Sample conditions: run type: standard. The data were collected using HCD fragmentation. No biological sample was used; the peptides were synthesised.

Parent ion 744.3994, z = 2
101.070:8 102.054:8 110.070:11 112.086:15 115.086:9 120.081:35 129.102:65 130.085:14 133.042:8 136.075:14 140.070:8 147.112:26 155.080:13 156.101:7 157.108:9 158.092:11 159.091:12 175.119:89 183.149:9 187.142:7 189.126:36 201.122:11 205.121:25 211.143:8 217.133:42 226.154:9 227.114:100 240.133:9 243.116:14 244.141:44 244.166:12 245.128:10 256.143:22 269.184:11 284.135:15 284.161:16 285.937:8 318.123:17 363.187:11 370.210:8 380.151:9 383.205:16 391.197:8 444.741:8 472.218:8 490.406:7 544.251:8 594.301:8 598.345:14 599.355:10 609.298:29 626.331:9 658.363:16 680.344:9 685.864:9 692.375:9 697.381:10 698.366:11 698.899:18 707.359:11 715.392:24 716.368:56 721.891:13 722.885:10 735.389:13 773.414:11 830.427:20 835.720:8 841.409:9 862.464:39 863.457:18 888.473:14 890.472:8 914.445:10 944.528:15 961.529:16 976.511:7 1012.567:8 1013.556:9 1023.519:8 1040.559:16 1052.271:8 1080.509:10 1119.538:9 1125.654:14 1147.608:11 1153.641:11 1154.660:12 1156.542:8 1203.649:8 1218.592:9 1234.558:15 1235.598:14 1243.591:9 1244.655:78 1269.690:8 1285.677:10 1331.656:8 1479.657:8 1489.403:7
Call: SRPWVFGPLLC[+57.0215]R (confident, 99%)
Modifications: carbamidomethylation on C11; Formula: C69H106N20O15S; Cleavages seen: 9 of 11; Residues whose order the peaks leave open: S1-R2, P8-L9
Peak labels:
112.09 → imm(R-NH3)
120.08 → imm(F)
133.04 → imm(C(cam))
157.11 → y1-H2O
158.09 → y1-NH3
159.09 → imm(W)
175.12 → y1
227.11 → b2-NH3
244.14 → b2
318.12 → y2-NH3
383.21 → int. PWV
598.35 → a5
626.33 → b5
658.36 → y5
692.38 → y11-NH3++
698.37 → y6-NH3
715.39 → y6
735.39 → parent-H2O++
773.41 → b6
830.43 → b7
862.46 → y7
961.53 → y8
1012.57 → a9
1040.56 → b9
1125.65 → a10
1147.61 → y9
1153.64 → b10
1244.66 → y10